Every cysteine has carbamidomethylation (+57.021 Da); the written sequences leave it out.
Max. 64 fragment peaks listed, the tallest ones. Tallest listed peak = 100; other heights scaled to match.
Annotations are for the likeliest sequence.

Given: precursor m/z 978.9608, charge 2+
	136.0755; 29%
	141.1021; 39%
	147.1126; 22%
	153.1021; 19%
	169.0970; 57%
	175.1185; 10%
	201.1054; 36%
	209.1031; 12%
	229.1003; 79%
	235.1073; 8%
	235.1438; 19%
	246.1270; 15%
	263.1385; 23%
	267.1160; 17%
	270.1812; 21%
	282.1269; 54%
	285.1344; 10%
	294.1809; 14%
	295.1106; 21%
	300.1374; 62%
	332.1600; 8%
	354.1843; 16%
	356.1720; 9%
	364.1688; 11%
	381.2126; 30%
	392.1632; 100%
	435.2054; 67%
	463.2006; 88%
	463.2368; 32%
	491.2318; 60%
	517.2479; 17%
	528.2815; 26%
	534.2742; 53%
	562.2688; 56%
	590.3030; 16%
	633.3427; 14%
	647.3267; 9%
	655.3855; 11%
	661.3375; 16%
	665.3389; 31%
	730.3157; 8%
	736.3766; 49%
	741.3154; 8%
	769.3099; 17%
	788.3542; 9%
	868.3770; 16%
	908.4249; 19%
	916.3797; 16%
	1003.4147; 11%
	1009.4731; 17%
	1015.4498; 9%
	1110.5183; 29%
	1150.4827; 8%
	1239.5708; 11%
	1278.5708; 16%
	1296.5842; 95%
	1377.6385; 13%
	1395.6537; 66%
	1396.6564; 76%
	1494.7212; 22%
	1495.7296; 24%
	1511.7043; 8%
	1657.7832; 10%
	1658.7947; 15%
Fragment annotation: 147.1126 (y1); 294.1809 (y2); 381.2126 (y3); 528.2815 (y4); 665.3389 (y5); 736.3766 (y6); 908.4249 (y8); 1009.4731 (y9); 1110.5183 (y10); 1239.5708 (y11); 1296.5842 (y12); 1395.6537 (y13); 1494.7212 (y14); 1657.7832 (y15); 169.0970 (b2); 300.1374 (b3); 463.2006 (b4); 562.2688 (b5); 661.3375 (b6); 647.3267 (y5-H2O); 1278.5708 (y12-H2O); 1377.6385 (y13-H2O); 282.1269 (b3-H2O); 141.1021 (a2); 435.2054 (a4); 534.2742 (a5); 633.3427 (a6); 201.1054 (PM-CO internal); 209.1031 (AH internal); 229.1003 (PM internal); 235.1073 (FS internal); 235.1438 (YV-CO internal); 263.1385 (YV internal); 267.1160 (MY-CO internal); 285.1344 (HF internal); 295.1106 (MY internal); 356.1720 (AHF internal); 392.1632 (PMY internal); 491.2318 (PMYV internal); 590.3030 (PMYVV internal); 136.0755 (Imm-Y); 1396.6564 (y13 isotope); 1495.7296 (y14 isotope); 1658.7947 (y15 isotope)
Sequence: APMYVVGETTGDAHFSFK
Match confidence: 99%
PTMs: none
Formula: C89H129N21O27S
Theoretical neutral mass: 1955.9087 Da
Precursor mass error: -0.9 ppm
Share of listed intensity explained: 85%
Backbone bonds with an ion: 15 of 17
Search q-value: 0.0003
Precursor neutral mass: 1955.907 Da

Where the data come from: The proteins were cleaved with trypsin. Instrument: Q Exactive; fragmentation: HCD.